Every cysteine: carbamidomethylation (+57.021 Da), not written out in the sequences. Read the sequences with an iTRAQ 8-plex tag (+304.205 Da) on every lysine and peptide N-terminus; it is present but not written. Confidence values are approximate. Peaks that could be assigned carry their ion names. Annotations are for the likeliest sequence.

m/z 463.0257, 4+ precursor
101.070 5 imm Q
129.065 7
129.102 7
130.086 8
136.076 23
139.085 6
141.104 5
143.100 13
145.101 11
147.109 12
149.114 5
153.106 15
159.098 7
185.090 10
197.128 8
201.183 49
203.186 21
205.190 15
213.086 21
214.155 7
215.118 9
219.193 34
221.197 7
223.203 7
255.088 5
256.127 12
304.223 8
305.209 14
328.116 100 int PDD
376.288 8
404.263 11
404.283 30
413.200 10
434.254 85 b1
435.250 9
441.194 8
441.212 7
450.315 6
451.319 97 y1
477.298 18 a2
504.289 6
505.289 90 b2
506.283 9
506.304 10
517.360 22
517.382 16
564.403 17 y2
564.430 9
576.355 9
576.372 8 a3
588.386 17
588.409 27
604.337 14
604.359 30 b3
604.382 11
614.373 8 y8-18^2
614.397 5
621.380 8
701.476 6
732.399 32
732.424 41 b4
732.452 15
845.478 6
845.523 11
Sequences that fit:
1. EAVQIPDDILK, 0.99
PTMs: only the fixed ones
Bonds covered: 6 of 10
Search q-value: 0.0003
Observed mass: 1848.074 Da
Order not shown by the fragments: I5-I9

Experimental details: Organism(s): Arachis hypogaea. Sample details: run type: fraction series; material: shell; extract: high-pH reversed-phase peptide fraction; itraq channels: mixed treatment conditions. Digestion enzyme: trypsin. Note that the instrument was TripleTOF 5600.